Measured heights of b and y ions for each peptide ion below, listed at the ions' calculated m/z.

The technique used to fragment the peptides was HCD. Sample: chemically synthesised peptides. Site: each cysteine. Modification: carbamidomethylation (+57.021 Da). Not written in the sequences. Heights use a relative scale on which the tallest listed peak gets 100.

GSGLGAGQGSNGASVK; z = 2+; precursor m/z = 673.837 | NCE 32
> mz:145.061 ab:2.6 (b2)
> mz:147.113 ab:12.3 (y1)
> mz:202.082 ab:9.6 (b3)
> mz:246.181 ab:5.6 (y2)
> mz:315.166 ab:7.1 (b4)
> mz:333.213 ab:14.9 (y3)
> mz:372.188 ab:4.2 (b5)
> mz:404.250 ab:4.7 (y4)
> mz:424.217 ab:2.6 (y9^2)
> mz:443.225 ab:5.9 (b6)
> mz:452.728 ab:3.0 (y10^2)
> mz:461.272 ab:12.6 (y5)
> mz:488.246 ab:2.4 (y11^2)
> mz:516.757 ab:4.2 (y12^2)
> mz:573.299 ab:5.3 (y13^2)
> mz:575.315 ab:8.7 (y6)
> mz:601.810 ab:2.2 (y14^2)
> mz:628.305 ab:2.9 (b8)
> mz:645.326 ab:1.2 (y15^2)
> mz:662.347 ab:12.3 (y7)
> mz:719.368 ab:67.6 (y8)
> mz:847.427 ab:12.9 (y9)
> mz:904.448 ab:93.3 (y10)
> mz:975.485 ab:36.4 (y11)
> mz:1032.507 ab:100.0 (y12)
> mz:1145.591 ab:1.9 (y13)
> mz:1202.612 ab:1.6 (y14)

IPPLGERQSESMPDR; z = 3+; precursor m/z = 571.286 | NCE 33
> mz:175.119 ab:10.6 (y1)
> mz:211.144 ab:7.3 (b2)
> mz:308.197 ab:0.4 (b3)
> mz:387.199 ab:2.3 (y3)
> mz:411.177 ab:0.6 (y7^2)
> mz:553.256 ab:2.8 (y9^2)
> mz:554.293 ab:0.6 (b10^2)
> mz:605.271 ab:3.7 (y5)
> mz:617.778 ab:0.4 (y10^2)
> mz:646.288 ab:10.9 (y11^2)
> mz:702.830 ab:12.2 (y12^2)
> mz:751.357 ab:100.0 (y13^2)
> mz:799.883 ab:8.5 (y14^2)
> mz:821.346 ab:1.2 (y7)
> mz:949.404 ab:0.4 (y8)

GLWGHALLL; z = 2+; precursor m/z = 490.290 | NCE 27
> mz:132.102 ab:65.9 (y1)
> mz:171.113 ab:14.3 (b2)
> mz:245.186 ab:29.9 (y2)
> mz:311.658 ab:0.5 (b6^2)
> mz:357.192 ab:1.7 (b3)
> mz:368.200 ab:7.4 (b7^2)
> mz:405.237 ab:14.8 (y7^2)
> mz:424.742 ab:3.6 (b8^2)
> mz:461.779 ab:0.7 (y8^2)
> mz:551.273 ab:4.4 (b5)
> mz:622.310 ab:16.7 (b6)
> mz:735.394 ab:100.0 (b7)
> mz:809.467 ab:36.5 (y7)
> mz:848.478 ab:77.1 (b8)

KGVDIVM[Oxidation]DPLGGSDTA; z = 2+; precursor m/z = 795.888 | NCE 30
> mz:186.124 ab:4.6 (b2)
> mz:191.103 ab:56.6 (y2)
> mz:285.192 ab:13.1 (b3)
> mz:306.130 ab:12.3 (y3)
> mz:393.162 ab:4.7 (y4)
> mz:400.219 ab:21.4 (b4)
> mz:437.721 ab:16.0 (b8^2)
> mz:450.183 ab:3.7 (y5)
> mz:486.247 ab:27.0 (b9^2)
> mz:507.205 ab:25.3 (y6)
> mz:513.303 ab:43.6 (b5)
> mz:542.789 ab:3.3 (b10^2)
> mz:571.300 ab:12.9 (b11^2)
> mz:599.810 ab:12.8 (b12^2)
> mz:612.372 ab:43.1 (b6)
> mz:700.840 ab:8.9 (b14^2)
> mz:717.341 ab:40.0 (y8)
> mz:751.364 ab:26.3 (b15^2)
> mz:759.407 ab:28.3 (b7)
> mz:832.368 ab:9.3 (y9)
> mz:874.434 ab:100.0 (b8)
> mz:971.487 ab:13.0 (b9)
> mz:1084.571 ab:93.7 (b10)
> mz:1141.592 ab:27.8 (b11)
> mz:1198.614 ab:19.6 (b12)
> mz:1285.646 ab:16.1 (b13)
> mz:1400.673 ab:10.6 (b14)

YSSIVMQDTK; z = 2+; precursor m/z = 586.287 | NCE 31
> mz:147.113 ab:5.0 (y1)
> mz:248.160 ab:25.6 (y2)
> mz:251.103 ab:29.4 (b2)
> mz:338.135 ab:7.3 (b3)
> mz:361.181 ab:3.5 (y6^2)
> mz:363.187 ab:15.8 (y3)
> mz:417.723 ab:0.5 (y7^2)
> mz:451.219 ab:2.4 (b4)
> mz:491.246 ab:20.7 (y4)
> mz:550.287 ab:0.7 (b5)
> mz:622.286 ab:70.3 (y5)
> mz:721.355 ab:100.0 (y6)
> mz:834.439 ab:25.0 (y7)
> mz:921.471 ab:75.2 (y8)
> mz:1008.503 ab:42.5 (y9)

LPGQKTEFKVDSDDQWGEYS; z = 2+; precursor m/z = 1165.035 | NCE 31
> mz:106.050 ab:13.9 (y1)
> mz:211.144 ab:80.3 (b2)
> mz:268.166 ab:27.1 (b3)
> mz:269.113 ab:87.1 (y2)
> mz:396.224 ab:100.0 (b4)
> mz:524.319 ab:79.9 (b5)
> mz:723.367 ab:24.7 (b13^2)
> mz:754.409 ab:50.4 (b7)
> mz:901.478 ab:77.6 (b8)
> mz:1029.573 ab:31.2 (b9)
> mz:1128.641 ab:26.4 (b10)

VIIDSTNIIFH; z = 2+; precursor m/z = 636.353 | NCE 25
> mz:156.077 ab:4.1 (y1)
> mz:213.160 ab:65.2 (b2)
> mz:303.145 ab:8.3 (y2)
> mz:326.244 ab:6.8 (b3)
> mz:416.222 ab:11.3 (y7^2)
> mz:416.229 ab:11.3 (y3)
> mz:441.271 ab:5.0 (b4)
> mz:528.303 ab:1.4 (b5)
> mz:529.313 ab:4.0 (y4)
> mz:530.277 ab:18.8 (y9^2)
> mz:586.819 ab:4.0 (y10^2)
> mz:629.350 ab:0.4 (b6)
> mz:643.356 ab:6.1 (y5)
> mz:743.393 ab:1.4 (b7)
> mz:744.404 ab:8.4 (y6)
> mz:831.436 ab:22.9 (y7)
> mz:856.477 ab:2.4 (b8)
> mz:946.463 ab:53.2 (y8)
> mz:969.562 ab:0.8 (b9)
> mz:1059.547 ab:100.0 (y9)
> mz:1172.631 ab:2.7 (y10)

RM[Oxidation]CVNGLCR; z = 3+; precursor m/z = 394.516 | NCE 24
> mz:175.119 ab:13.9 (y1)
> mz:224.620 ab:2.4 (y3^2)
> mz:232.591 ab:31.8 (b3^2)
> mz:304.144 ab:20.6 (b2)
> mz:335.150 ab:66.0 (y2)
> mz:367.657 ab:2.3 (b6^2)
> mz:448.234 ab:18.9 (y3)
> mz:464.174 ab:100.0 (b3)
> mz:505.255 ab:62.2 (y4)
> mz:563.243 ab:21.7 (b4)
> mz:619.298 ab:29.8 (y5)
> mz:734.307 ab:3.3 (b6)

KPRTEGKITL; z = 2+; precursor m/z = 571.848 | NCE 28
> mz:132.102 ab:19.6 (y1)
> mz:233.150 ab:50.1 (y2)
> mz:399.235 ab:19.8 (b7^2)
> mz:455.777 ab:94.0 (b8^2)
> mz:506.301 ab:100.0 (b9^2)
> mz:507.801 ab:11.0 (y9^2)
> mz:797.463 ab:36.8 (b7)
> mz:910.547 ab:44.9 (b8)

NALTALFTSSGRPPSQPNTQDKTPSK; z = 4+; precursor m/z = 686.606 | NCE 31
> mz:147.113 ab:7.2 (y1)
> mz:186.087 ab:87.0 (b2)
> mz:234.145 ab:3.2 (y2)
> mz:299.171 ab:87.4 (b3)
> mz:331.198 ab:39.7 (y3)
> mz:400.219 ab:14.9 (b4)
> mz:432.245 ab:14.7 (y4)
> mz:452.740 ab:3.0 (y8^2)
> mz:471.256 ab:8.8 (b5)
> mz:509.762 ab:2.3 (y9^2)
> mz:558.288 ab:29.0 (y10^2)
> mz:560.340 ab:15.0 (y5)
> mz:584.340 ab:6.1 (b6)
> mz:608.978 ab:3.1 (y17^3)
> mz:637.989 ab:8.9 (y18^3)
> mz:671.671 ab:20.6 (y19^3)
> mz:675.367 ab:8.5 (y6)
> mz:720.694 ab:33.1 (y20^3)
> mz:731.409 ab:3.0 (b7)
> mz:758.389 ab:15.3 (y21^3)
> mz:762.886 ab:13.5 (y14^2)
> mz:782.068 ab:7.9 (y22^3)
> mz:803.426 ab:6.9 (y7)
> mz:815.750 ab:9.4 (y23^3)
> mz:832.456 ab:4.2 (b8)
> mz:840.937 ab:2.8 (y15^2)
> mz:853.445 ab:7.4 (y24^3)
> mz:863.450 ab:3.4 (b17^2)
> mz:869.448 ab:17.2 (y16^2)
> mz:904.473 ab:11.8 (y8)
> mz:912.964 ab:30.3 (y17^2)
> mz:956.480 ab:70.2 (y18^2)
> mz:1007.003 ab:100.0 (y19^2)
> mz:1018.516 ab:3.2 (y9)
> mz:1080.538 ab:69.6 (y20^2)
> mz:1115.569 ab:16.1 (y10)
> mz:1137.080 ab:10.6 (y21^2)
> mz:1172.598 ab:4.4 (y22^2)
> mz:1524.765 ab:3.1 (y14)

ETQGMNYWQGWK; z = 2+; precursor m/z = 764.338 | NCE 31
> mz:147.113 ab:59.5 (y1)
> mz:231.098 ab:10.6 (b2)
> mz:333.192 ab:17.5 (y2)
> mz:390.214 ab:92.8 (y3)
> mz:518.272 ab:42.8 (y4)
> mz:649.293 ab:8.2 (y10^2)
> mz:704.352 ab:89.6 (y5)
> mz:867.415 ab:54.8 (y6)
> mz:981.458 ab:81.6 (y7)
> mz:1112.498 ab:25.5 (y8)
> mz:1169.520 ab:100.0 (y9)
> mz:1297.578 ab:13.0 (y10)